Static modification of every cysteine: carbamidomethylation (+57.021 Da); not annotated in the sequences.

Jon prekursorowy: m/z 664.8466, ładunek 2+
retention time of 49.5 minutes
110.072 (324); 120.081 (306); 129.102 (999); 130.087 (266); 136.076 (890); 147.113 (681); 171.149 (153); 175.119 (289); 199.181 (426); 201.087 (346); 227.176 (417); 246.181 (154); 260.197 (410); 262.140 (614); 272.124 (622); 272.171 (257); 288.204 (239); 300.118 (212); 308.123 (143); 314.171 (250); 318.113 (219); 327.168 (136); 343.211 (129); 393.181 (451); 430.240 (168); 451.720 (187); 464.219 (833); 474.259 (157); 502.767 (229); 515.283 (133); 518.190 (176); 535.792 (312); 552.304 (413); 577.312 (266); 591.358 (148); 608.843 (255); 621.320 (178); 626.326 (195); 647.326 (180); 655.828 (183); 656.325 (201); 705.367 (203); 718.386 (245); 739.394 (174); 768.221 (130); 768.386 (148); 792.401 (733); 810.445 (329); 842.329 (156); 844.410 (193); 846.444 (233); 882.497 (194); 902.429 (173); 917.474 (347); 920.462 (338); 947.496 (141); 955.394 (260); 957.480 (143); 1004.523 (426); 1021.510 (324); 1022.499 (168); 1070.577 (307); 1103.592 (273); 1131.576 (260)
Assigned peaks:
110.072	immonium H
120.081	immonium F
129.102	y_1-H2O+
130.087	y_1-NH3+
147.113	y_1+
246.181	y_2+
272.124	a_3+
300.118	b_3+
515.283	y_8++
621.320	y_10++
655.828	p-H2O++
656.325	p-NH3++
842.329	b_7+
882.497	y_7+
Suggested sequence: SPDFHEEIKVK 0.99
Mods: none | Calculated monoisotopic mass: 1327.6772 Da | Intensity explained: 24% | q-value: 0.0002 | Species: Homo sapiens | Residues the ladder does not order: P2-D3, H5-E7, I8-K9

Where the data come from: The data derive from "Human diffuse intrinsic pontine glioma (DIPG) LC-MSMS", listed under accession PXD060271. The biological material was derived from Homo sapiens. Sample conditions: material: cells; extract: anti-Flag immunoprecipitation. Digest: trypsin. Spectra were acquired by HCD fragmentation; the instrument was Q Exactive HF.